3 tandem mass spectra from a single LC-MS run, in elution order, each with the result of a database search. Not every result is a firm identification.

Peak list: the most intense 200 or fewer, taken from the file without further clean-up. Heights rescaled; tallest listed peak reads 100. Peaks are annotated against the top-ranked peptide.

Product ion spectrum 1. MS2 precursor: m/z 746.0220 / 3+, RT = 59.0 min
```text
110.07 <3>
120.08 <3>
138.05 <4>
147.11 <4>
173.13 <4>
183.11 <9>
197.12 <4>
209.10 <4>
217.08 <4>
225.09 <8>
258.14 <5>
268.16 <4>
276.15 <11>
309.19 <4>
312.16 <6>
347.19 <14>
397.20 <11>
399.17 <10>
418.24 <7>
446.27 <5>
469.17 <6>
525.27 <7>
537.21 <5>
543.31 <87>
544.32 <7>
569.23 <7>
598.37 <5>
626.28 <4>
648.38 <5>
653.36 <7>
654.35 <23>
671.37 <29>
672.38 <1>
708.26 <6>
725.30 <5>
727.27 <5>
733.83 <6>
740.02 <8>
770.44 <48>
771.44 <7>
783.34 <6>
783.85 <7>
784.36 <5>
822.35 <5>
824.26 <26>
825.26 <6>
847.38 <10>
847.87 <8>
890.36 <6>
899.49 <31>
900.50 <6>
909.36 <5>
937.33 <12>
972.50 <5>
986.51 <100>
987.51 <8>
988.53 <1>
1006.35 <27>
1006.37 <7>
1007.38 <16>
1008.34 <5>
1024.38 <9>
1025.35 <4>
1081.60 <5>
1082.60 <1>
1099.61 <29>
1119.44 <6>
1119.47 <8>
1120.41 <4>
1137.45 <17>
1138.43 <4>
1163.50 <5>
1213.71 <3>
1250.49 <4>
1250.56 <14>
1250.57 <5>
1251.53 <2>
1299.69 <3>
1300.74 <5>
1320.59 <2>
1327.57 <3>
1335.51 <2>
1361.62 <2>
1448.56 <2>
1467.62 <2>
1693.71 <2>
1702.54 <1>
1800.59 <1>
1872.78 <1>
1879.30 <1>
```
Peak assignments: 147.11: y1+ | 276.15: y2+ | 347.19: y3+ | 446.27: y4+ | 543.31: y5+ | 671.37: y6+ | 770.44: y7+ | 899.49: y8+ | 986.51: y9+ | 1099.61: y10+ | 1299.69: y12+ | 225.09: b2+ | 399.17: b4+ | 824.26: b8+ | 937.33: b9+ | 469.17: b9++ | 1024.38: b10+ | 1137.45: b11+ | 569.23: b11++ | 1250.56: b12+ | 783.34: b15++ | 1693.71: b16+ | 847.38: b16++ | 258.14: y2-H2O+ | 653.36: y6-H2O+ | 654.35: y6-NH3+ | 1081.60: y10-H2O+ | 1006.37: b10-H2O+ | 1119.44: b11-H2O+ | 1120.41: b11-NH3+ | 725.30: b14-NH3++ | 740.02: prec-H2O+++ | 110.07: H immonium | 544.32: y5+ isotope | 771.44: y7+ isotope | 825.26: b8+ isotope | 900.50: y8+ isotope | 987.51: y9+ isotope | 1082.60: y10-H2O+ isotope
ID: SHSSS(ph)SGNISLLSEVQPVAEK
Chance of being right: 0.45
Alternatives: SHSSSS(ph)GNISLLSEVQPVAEK, 0.35; SHS(ph)SSSGNISLLSEVQPVAEK, 0.10; SHSS(ph)SSGNISLLSEVQPVAEK, 0.05
The peaks do not settle the modification site.

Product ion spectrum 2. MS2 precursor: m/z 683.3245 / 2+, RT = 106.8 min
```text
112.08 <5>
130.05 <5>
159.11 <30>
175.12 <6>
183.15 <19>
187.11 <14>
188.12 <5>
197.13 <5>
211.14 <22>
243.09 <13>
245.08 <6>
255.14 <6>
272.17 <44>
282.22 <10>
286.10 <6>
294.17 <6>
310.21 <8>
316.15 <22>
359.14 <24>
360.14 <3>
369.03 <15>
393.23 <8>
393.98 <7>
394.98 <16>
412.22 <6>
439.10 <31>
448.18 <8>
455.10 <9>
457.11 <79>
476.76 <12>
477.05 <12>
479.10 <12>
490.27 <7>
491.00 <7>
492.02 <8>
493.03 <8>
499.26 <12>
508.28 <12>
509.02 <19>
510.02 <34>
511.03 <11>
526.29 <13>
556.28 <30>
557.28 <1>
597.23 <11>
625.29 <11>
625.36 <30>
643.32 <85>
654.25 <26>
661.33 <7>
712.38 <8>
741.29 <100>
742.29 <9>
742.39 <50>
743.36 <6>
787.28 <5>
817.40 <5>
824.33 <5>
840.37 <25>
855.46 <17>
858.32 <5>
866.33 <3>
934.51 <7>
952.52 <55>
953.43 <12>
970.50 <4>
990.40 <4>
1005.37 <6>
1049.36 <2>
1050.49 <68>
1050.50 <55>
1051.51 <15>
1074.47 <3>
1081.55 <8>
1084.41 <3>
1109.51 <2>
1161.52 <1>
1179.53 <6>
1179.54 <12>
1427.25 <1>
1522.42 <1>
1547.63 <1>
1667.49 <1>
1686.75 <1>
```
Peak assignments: 272.17: y2+ | 597.23: y5+ | 654.25: y6+ | 741.29: y7+ | 840.37: y8+ | 953.43: y9+ | 1050.50: y10+ | 1179.54: y11+ | 187.11: b2+ | 316.15: b3+ | 526.29: b5+ | 625.36: b6+ | 712.38: b7+ | 255.14: y2-NH3+ | 499.26: y5-H3PO4+ | 556.28: y6-H3PO4+ | 643.32: y7-H3PO4+ | 742.39: y8-H3PO4+ | 855.46: y9-H3PO4+ | 952.52: y10-H3PO4+ | 476.76: y10-H3PO4++ | 1081.55: y11-H3PO4+ | 1161.52: y11-H2O+ | 508.28: b5-H2O+ | 159.11: a2+ | 183.15: int PL-CO | 211.14: int PL | 310.21: int PLV | 557.28: y6-H3PO4+ isotope | 742.29: y7+ isotope | 1051.51: y10+ isotope
ID: SVEPLVSGSAS(ph)PR
Chance of being right: 0.95
Alternatives: -
Precursor mass error: +0.5 ppm

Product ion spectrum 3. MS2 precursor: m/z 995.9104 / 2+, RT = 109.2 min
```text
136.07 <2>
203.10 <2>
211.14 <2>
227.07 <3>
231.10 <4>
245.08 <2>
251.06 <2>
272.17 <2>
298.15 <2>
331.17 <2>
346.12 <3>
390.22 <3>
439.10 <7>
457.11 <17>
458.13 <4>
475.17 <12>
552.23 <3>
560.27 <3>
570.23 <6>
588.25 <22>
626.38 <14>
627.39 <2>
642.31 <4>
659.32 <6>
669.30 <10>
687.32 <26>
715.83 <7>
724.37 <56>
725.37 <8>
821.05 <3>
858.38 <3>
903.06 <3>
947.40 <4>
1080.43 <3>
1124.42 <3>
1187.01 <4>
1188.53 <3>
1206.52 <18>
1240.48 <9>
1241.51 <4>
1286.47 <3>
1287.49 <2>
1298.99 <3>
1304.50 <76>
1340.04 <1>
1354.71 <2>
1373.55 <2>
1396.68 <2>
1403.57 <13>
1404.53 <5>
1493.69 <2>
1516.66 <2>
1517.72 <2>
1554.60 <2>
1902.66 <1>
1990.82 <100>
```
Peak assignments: 1304.50: y11+ | 1403.57: y12+ | 1516.66: y13+ | 231.10: b2+ | 346.12: b3+ | 475.17: b4+ | 588.25: b5+ | 687.32: b6+ | 1206.52: y11-H3PO4+ | 1287.49: y11-NH3+ | 203.10: a2+ | 659.32: a6+ | 1990.82: prec+ | 227.07: int ED-H2O | 245.08: int ED
ID: TEDEIVPSM(ox)DTQESS(ph)VK
Chance of being right: 0.45
Alternatives: TEDEIVPSM(ox)DTQES(ph)SVK, 0.40
The peaks do not settle the modification site.

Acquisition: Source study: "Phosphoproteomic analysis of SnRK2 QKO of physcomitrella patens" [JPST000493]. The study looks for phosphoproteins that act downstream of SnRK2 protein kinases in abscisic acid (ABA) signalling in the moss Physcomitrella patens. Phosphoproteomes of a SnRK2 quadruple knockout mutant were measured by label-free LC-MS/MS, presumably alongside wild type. Digestion was done with trypsin. The peptides were measured on TripleTOF 5600.